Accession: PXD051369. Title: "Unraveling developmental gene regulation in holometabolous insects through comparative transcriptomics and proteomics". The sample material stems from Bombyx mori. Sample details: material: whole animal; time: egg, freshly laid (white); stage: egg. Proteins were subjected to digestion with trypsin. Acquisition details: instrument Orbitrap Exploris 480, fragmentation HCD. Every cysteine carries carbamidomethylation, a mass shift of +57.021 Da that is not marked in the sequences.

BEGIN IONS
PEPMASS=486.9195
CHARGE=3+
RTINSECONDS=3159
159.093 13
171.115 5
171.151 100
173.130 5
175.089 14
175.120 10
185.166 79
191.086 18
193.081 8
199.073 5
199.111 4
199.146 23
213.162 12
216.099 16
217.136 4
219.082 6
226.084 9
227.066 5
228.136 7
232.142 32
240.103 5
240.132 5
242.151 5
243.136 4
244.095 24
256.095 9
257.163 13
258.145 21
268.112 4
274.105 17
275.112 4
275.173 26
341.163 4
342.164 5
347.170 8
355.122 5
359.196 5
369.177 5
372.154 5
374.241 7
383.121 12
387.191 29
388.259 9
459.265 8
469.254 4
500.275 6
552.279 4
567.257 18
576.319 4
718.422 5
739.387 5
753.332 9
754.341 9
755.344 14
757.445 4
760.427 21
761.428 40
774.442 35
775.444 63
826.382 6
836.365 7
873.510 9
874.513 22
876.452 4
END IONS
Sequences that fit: not identified
Neutral mass: 1457.737 Da